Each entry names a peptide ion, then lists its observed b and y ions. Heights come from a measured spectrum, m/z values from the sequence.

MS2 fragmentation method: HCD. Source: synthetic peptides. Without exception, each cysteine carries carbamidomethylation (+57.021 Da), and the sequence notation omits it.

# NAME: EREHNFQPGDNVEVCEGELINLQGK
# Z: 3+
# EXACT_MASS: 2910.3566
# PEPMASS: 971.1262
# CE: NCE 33
| m/z | I | annotation |
| :-: | :-: | :-: |
| 147.113 | 15 | y1+ |
| 204.134 | 24 | y2+ |
| 286.151 | 29 | b2+ |
| 332.193 | 19 | y3+ |
| 407.186 | 20 | b6++ |
| 415.194 | 18 | b3+ |
| 552.253 | 13 | b4+ |
| 559.320 | 31 | y5+ |
| 662.787 | 18 | b11++ |
| 672.404 | 22 | y6+ |
| 712.321 | 15 | b12++ |
| 776.842 | 26 | b13++ |
| 785.488 | 12 | y7+ |
| 813.364 | 14 | b6+ |
| 941.422 | 100 | b7+ |
| 971.552 | 25 | y9+ |
| 1260.625 | 18 | y11+ |
| 1359.694 | 15 | y12+ |

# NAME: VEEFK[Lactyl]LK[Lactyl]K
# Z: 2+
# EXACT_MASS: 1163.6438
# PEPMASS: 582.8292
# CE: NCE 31
| m/z | I | annotation |
| :-: | :-: | :-: |
| 147.113 | 36 | y1+ |
| 229.118 | 100 | b2+ |
| 330.718 | 6 | y4++ |
| 347.229 | 46 | y2+ |
| 358.161 | 20 | b3+ |
| 404.252 | 9 | y5++ |
| 409.718 | 1 | b6++ |
| 460.313 | 49 | y3+ |
| 468.774 | 2 | y6++ |
| 505.229 | 5 | b4+ |
| 509.776 | 1 | b7++ |
| 533.295 | 1 | y7++ |
| 660.429 | 30 | y4+ |
| 705.345 | 2 | b5+ |
| 807.497 | 47 | y5+ |
| 818.429 | 7 | b6+ |
| 936.540 | 86 | y6+ |
| 1065.583 | 24 | y7+ |

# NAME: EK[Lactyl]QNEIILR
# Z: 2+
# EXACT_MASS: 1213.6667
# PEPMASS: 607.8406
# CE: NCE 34
| m/z | I | annotation |
| :-: | :-: | :-: |
| 175.119 | 37 | y1+ |
| 288.203 | 37 | y2+ |
| 330.166 | 15 | b2+ |
| 401.287 | 41 | y3+ |
| 458.225 | 3 | b3+ |
| 514.371 | 36 | y4+ |
| 520.785 | 2 | b8++ |
| 543.319 | 3 | y8++ |
| 572.267 | 2 | b4+ |
| 643.414 | 29 | y5+ |
| 701.310 | 2 | b5+ |
| 757.457 | 77 | y6+ |
| 885.515 | 100 | y7+ |
| 1085.631 | 1 | y8+ |

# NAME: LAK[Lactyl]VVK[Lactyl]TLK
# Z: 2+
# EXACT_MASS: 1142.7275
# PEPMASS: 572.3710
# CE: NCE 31
| m/z | I | annotation |
| :-: | :-: | :-: |
| 147.113 | 84 | y1+ |
| 185.128 | 31 | b2+ |
| 260.197 | 12 | y2+ |
| 361.245 | 26 | y3+ |
| 385.245 | 94 | b3+ |
| 480.310 | 21 | y7++ |
| 484.313 | 18 | b4+ |
| 515.829 | 5 | y8++ |
| 561.361 | 30 | y4+ |
| 583.381 | 3 | b5+ |
| 660.429 | 59 | y5+ |
| 759.497 | 100 | y6+ |
| 959.614 | 39 | y7+ |
| 1030.651 | 17 | y8+ |

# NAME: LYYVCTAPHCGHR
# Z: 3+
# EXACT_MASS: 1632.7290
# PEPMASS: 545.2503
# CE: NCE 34
| m/z | I | annotation |
| :-: | :-: | :-: |
| 175.119 | 39 | y1+ |
| 277.155 | 25 | b2+ |
| 312.178 | 4 | y2+ |
| 333.648 | 6 | y5++ |
| 369.199 | 8 | y3+ |
| 382.174 | 25 | y6++ |
| 417.693 | 6 | y7++ |
| 468.217 | 5 | y8++ |
| 529.230 | 15 | y4+ |
| 548.232 | 35 | y9++ |
| 597.766 | 16 | y10++ |
| 666.289 | 8 | y5+ |
| 679.298 | 14 | y11++ |
| 760.830 | 4 | y12++ |
| 763.342 | 100 | y6+ |
| 834.379 | 24 | y7+ |
| 935.426 | 35 | y8+ |
| 1095.457 | 31 | y9+ |
| 1194.526 | 3 | y10+ |

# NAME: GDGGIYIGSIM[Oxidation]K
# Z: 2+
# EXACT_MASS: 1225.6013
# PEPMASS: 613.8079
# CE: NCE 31
| m/z | I | annotation |
| :-: | :-: | :-: |
| 147.113 | 80 | y1+ |
| 230.077 | 56 | b3+ |
| 287.099 | 69 | b4+ |
| 294.148 | 40 | y2+ |
| 332.689 | 5 | y6++ |
| 400.183 | 21 | b5+ |
| 407.232 | 24 | y3+ |
| 494.264 | 14 | y4+ |
| 551.286 | 82 | y5+ |
| 563.246 | 17 | b6+ |
| 664.370 | 53 | y6+ |
| 676.330 | 12 | b7+ |
| 733.352 | 6 | b8+ |
| 827.433 | 100 | y7+ |
| 933.468 | 2 | b10+ |
| 940.517 | 6 | y8+ |
| 997.539 | 2 | y9+ |

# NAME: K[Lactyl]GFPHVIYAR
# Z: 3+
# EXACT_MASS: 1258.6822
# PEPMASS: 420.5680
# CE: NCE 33
| m/z | I | annotation |
| :-: | :-: | :-: |
| 175.119 | 71 | y1+ |
| 246.156 | 8 | y2+ |
| 258.145 | 16 | b2+ |
| 320.166 | 17 | b5++ |
| 369.700 | 3 | b6++ |
| 379.719 | 58 | y6++ |
| 405.213 | 70 | b3+ |
| 409.219 | 42 | y3+ |
| 428.245 | 39 | y7++ |
| 502.266 | 16 | b4+ |
| 522.303 | 100 | y4+ |
| 530.290 | 6 | y9++ |
| 621.372 | 89 | y5+ |
| 639.325 | 17 | b5+ |
| 758.431 | 29 | y6+ |
| 855.484 | 24 | y7+ |

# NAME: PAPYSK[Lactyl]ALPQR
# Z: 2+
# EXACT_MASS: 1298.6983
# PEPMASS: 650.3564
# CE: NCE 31
| m/z | I | annotation |
| :-: | :-: | :-: |
| 169.097 | 14 | b2+ |
| 175.119 | 100 | y1+ |
| 266.150 | 1 | b3+ |
| 303.178 | 1 | y2+ |
| 400.230 | 20 | y3+ |
| 513.314 | 7 | y4+ |
| 517.785 | 3 | y8++ |
| 566.311 | 36 | y9++ |
| 584.352 | 10 | y5+ |
| 601.830 | 4 | y10++ |
| 784.468 | 2 | y6+ |
| 787.398 | 1 | b7+ |
| 871.500 | 18 | y7+ |
| 1034.563 | 9 | y8+ |
| 1131.616 | 27 | y9+ |
| 1202.653 | 4 | y10+ |

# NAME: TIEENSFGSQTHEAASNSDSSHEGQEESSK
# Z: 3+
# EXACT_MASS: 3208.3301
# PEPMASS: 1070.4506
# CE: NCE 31
| m/z | I | annotation |
| :-: | :-: | :-: |
| 147.113 | 34 | y1+ |
| 215.139 | 100 | b2+ |
| 234.145 | 14 | y2+ |
| 321.177 | 15 | y3+ |
| 559.241 | 27 | y10++ |
| 674.299 | 9 | b6+ |
| 764.342 | 6 | y7+ |
| 766.337 | 10 | b14++ |
| 839.843 | 9 | y16++ |
| 875.362 | 30 | y17++ |
| 939.883 | 21 | y18++ |
| 1003.422 | 16 | b19++ |
| 1008.412 | 7 | y19++ |
| 1030.444 | 5 | y9+ |
| 1058.936 | 17 | y20++ |
| 1117.476 | 11 | y10+ |
| 1166.481 | 6 | y22++ |
| 1194.992 | 15 | y23++ |
| 1312.042 | 20 | y25++ |
| 1369.064 | 30 | y26++ |
| 1380.566 | 12 | b26++ |
| 1406.567 | 5 | y13+ |
| 1433.585 | 31 | y27++ |
| 1460.629 | 4 | b13+ |
| 1498.106 | 51 | y28++ |
| 1531.666 | 3 | b14+ |
| 1878.758 | 12 | y18+ |

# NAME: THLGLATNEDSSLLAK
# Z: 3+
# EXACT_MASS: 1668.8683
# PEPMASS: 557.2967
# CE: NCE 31
| m/z | I | annotation |
| :-: | :-: | :-: |
| 147.113 | 67 | y1+ |
| 218.150 | 69 | y2+ |
| 239.114 | 71 | b2+ |
| 261.655 | 1 | b5++ |
| 297.174 | 13 | b6++ |
| 331.234 | 39 | y3+ |
| 347.698 | 11 | b7++ |
| 352.198 | 38 | b3+ |
| 404.719 | 3 | b8++ |
| 409.219 | 40 | b4+ |
| 444.318 | 19 | y4+ |
| 469.241 | 2 | b9++ |
| 522.303 | 59 | b5+ |
| 531.350 | 31 | y5+ |
| 574.793 | 1 | y11++ |
| 593.341 | 92 | b6+ |
| 618.382 | 100 | y6+ |
| 694.388 | 25 | b7+ |
| 716.388 | 3 | y14++ |
| 733.409 | 100 | y7+ |
| 808.431 | 25 | b8+ |
| 862.452 | 38 | y8+ |
| 937.474 | 3 | b9+ |
| 976.495 | 19 | y9+ |
| 1052.501 | 1 | b10+ |
| 1077.542 | 1 | y10+ |
| 1339.649 | 1 | b13+ |

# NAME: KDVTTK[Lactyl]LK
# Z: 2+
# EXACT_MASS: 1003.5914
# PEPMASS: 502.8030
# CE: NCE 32
| m/z | I | annotation |
| :-: | :-: | :-: |
| 147.113 | 27 | y1+ |
| 244.129 | 78 | b2+ |
| 260.197 | 31 | y2+ |
| 331.708 | 2 | y5++ |
| 343.198 | 1 | b3+ |
| 373.208 | 1 | b6++ |
| 381.242 | 3 | y6++ |
| 429.750 | 1 | b7++ |
| 444.245 | 6 | b4+ |
| 460.313 | 37 | y3+ |
| 545.293 | 2 | b5+ |
| 561.361 | 50 | y4+ |
| 761.477 | 100 | y6+ |
| 858.493 | 25 | b7+ |